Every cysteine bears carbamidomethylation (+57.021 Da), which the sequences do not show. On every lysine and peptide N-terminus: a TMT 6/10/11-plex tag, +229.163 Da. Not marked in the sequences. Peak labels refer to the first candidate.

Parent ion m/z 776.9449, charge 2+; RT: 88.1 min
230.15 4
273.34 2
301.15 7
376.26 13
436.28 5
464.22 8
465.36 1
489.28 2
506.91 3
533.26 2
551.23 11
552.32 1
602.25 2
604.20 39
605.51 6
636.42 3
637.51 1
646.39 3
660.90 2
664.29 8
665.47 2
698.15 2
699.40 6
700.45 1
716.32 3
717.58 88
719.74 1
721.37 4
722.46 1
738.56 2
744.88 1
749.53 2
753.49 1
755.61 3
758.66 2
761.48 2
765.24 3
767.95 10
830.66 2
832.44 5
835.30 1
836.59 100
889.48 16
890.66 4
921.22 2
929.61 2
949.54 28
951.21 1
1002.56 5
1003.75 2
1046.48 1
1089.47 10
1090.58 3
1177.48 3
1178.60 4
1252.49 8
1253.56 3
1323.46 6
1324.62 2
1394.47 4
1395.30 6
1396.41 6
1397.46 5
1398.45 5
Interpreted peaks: 376.26 is y1 +K, 604.20 is y3 +PM, 717.58 is y4 +L, 832.44 is y5 +D, 889.48 is y6 +G, 1002.56 is y7 +L, 1089.47 is y8 +S, 1252.49 is y9 +Y, 301.15 is b1 +A, 464.22 is b2 +Y, 551.23 is b3 +S, 664.29 is b4 +L, 721.37 is b5 +G, 836.59 is b6 +D, 949.54 is b7 +L, 1177.48 is b9 +PM, 489.28 is y2-H2O, 699.40 is y4-H2O, 533.26 is b3-H2O, 646.39 is b4-H2O, 436.28 is a2, 636.42 is a4, 767.95 is parent-H2O 2+, 465.36 is b2 isotope, 552.32 is b3 isotope, 665.47 is b4 isotope, 722.46 is b5 isotope, 890.66 is y6 isotope, 1003.75 is y7 isotope, 1090.58 is y8 isotope, 1253.56 is y9 isotope
Proposed peptides:
- AYSLGDLPMK | 99%
Formula: C65[13C]8H119N13[15N]2O19S | Calculated mass: 1551.8736 Da | Precursor mass error: +1.0 ppm | Intensity explained: 82% | Cleavages seen: 8 of 9 | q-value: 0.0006 | Neutral mass: 1551.875 Da

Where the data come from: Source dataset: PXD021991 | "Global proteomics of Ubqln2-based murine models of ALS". Species in the dataset: Homo sapiens and Mus musculus. Recorded for this sample: material: hippocampus; tmt channels: Ubqln2 knockout and wild type littermates mixed; method: TMT10-plex SPS-MS3, Orbitrap Fusion; fraction: 1. Enzymatic digestion was performed using trypsin. MS2 fragmentation method: CID. MS2 resolution: low (0.5 m/z tolerance).